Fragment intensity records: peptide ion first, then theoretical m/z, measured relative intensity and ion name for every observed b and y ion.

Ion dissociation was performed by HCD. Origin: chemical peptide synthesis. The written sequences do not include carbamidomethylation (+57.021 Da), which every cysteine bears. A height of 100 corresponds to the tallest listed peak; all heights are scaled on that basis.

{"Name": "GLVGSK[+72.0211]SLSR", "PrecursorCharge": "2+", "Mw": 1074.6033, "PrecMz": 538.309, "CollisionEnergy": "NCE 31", "mz_array": [171.113,175.119,262.151,270.181,327.203,331.695,351.195,375.211,403.722,414.235,453.256,462.267,662.383,701.383,749.415,806.437,905.505], "intensity_array": [38,30,19,4,1,3,4,22,2,2,9,23,12,1,18,100,18], "annotation": ["b2+","y1+","y2+","b3+","b4+","y5++","b7++","y6++","y7++","b5+","y8++","y4+","y5+","b7+","y6+","y7+","y8+"]}

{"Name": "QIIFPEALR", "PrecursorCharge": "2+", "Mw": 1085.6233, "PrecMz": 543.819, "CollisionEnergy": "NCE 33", "mz_array": [175.119,242.150,288.203,293.171,355.234,359.240,488.283,585.336,732.404,845.488,958.572], "intensity_array": [41,23,9,22,6,8,4,100,58,90,3], "annotation": ["y1+","b2+","y2+","y5++","b3+","y3+","y4+","y5+","y6+","y7+","y8+"]}

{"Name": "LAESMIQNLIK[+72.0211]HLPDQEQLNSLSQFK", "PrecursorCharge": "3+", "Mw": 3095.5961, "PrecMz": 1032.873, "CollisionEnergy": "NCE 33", "mz_array": [147.113,185.128,294.181,314.171,401.203,422.240,509.272,532.244,622.356,645.328,709.388,767.381,773.386,823.431,892.452,936.515,992.510,1000.513,1049.052,1064.573,1105.594,1162.616,1193.616,1226.645,1283.187,1321.675,1392.224,1436.702,1450.772,1533.754,1646.838,1783.897], "intensity_array": [19,67,22,21,12,6,44,24,9,9,21,8,6,32,18,28,18,7,12,19,8,15,12,10,12,8,7,15,7,100,21,13], "annotation": ["y1+","b2+","y2+","b3+","b4+","y3+","y4+","b5+","y5+","b6+","y6+","y13++","b7+","y7+","y15++","y8+","y16++","b9+","y17++","y9+","y18++","y19++","y10+","y20++","y21++","y11+","y23++","y12+","b12+","y13+","y14+","y15+"]}

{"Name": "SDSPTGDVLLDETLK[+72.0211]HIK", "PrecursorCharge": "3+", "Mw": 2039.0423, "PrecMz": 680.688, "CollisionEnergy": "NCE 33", "mz_array": [147.113,203.066,260.197,290.098,397.256,406.255,470.777,528.290,584.832,597.372,641.374,710.456,748.422,776.933,811.504,822.404,827.457,875.983,919.499,940.546,1055.573,1168.657,1281.741,1380.810,1552.858,1653.906], "intensity_array": [25,95,12,19,37,6,8,12,14,40,15,27,6,14,41,6,27,28,9,34,100,90,42,11,8,8], "annotation": ["y1+","b2+","y2+","b3+","y3+","y6++","y7++","y8++","y9++","y4+","y10++","y5+","y12++","y13++","y6+","b15++","y14++","y15++","y16++","y7+","y8+","y9+","y10+","y11+","y13+","y14+"]}

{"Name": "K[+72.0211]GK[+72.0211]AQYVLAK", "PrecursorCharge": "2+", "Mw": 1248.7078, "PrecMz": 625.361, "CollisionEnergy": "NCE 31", "mz_array": [147.113,218.150,258.145,329.182,331.234,410.714,430.302,458.261,460.248,496.792,525.303,529.298,593.366,657.357,721.424,792.461,820.420,919.488,992.578,1032.572,1049.599,1103.609], "intensity_array": [96,93,44,15,63,11,42,100,13,2,5,14,21,22,35,62,21,20,27,7,58,1], "annotation": ["y1+","y2+","b2+","b5++","y3+","b6++","y4+","b3+","b7++","y8++","y9++","b4+","y5+","b5+","y6+","y7+","b6+","b7+","y8+","b8+","y9+","b9+"]}

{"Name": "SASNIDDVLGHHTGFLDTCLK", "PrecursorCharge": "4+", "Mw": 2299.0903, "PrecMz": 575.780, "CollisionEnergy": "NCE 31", "mz_array": [147.113,159.076,246.108,260.197,360.151,375.197,468.888,473.235,521.275,596.295,623.794,636.302,647.656,664.824,674.318,685.670,693.335,702.829,703.289,738.360,749.386,749.877,799.411,802.358,856.925,890.418,896.455,914.438,915.442,953.476,970.980,1054.524,1191.583,1385.663], "intensity_array": [75,100,14,15,6,2,1,7,25,25,4,39,4,31,6,9,38,3,5,2,14,35,20,4,33,2,2,28,18,15,28,13,17,1], "annotation": ["y1+","b2+","b3+","y2+","b4+","y6++","b14+++","b5+","y4+","y10++","b12++","y5+","y17+++","y11++","b13++","y18+++","y12++","b14++","b7+","y20+++","y6+","y13++","y14++","b8+","y15++","b17++","y7+","y16++","b9+","y8+","y17++","y9+","y10+","y12+"]}

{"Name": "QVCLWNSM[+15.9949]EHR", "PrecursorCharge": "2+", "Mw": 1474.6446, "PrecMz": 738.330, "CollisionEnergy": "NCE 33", "mz_array": [175.119,228.134,312.178,441.220,488.209,588.256,675.288,789.331,975.410,1088.494], "intensity_array": [74,47,65,14,12,14,40,87,100,39], "annotation": ["y1+","b2+","y2+","y3+","y7++","y4+","y5+","y6+","y7+","y8+"]}